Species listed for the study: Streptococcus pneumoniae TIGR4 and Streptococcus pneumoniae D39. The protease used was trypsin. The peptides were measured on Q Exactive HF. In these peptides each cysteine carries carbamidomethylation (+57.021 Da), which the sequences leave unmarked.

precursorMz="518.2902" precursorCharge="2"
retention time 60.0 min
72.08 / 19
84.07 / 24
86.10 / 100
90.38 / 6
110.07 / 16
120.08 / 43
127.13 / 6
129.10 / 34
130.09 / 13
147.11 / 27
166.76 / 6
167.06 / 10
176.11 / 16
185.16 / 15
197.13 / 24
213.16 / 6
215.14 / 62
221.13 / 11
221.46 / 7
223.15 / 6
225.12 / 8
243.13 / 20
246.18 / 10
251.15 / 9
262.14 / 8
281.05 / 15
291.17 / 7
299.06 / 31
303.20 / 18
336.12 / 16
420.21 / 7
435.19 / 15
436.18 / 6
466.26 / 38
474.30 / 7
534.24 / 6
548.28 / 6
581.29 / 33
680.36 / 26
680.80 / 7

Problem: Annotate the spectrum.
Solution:
imm(V)	72.08
imm(L/I)	86.10
y1-18	129.10
y1-17	130.09
y1	147.11
a2	215.14
b2-18	225.12
b2	243.13
y2	246.18
y3	303.20
internal-DYG	336.12
y4	466.26
y5	581.29
y6	680.36

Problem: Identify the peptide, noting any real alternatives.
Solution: ELIVDYGVK
Confidence in the match: 0.99
Competing matches: none found

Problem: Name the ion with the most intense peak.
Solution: At m/z 86.10: imm(L/I), corresponding to the immonium ion of leucine or isoleucine.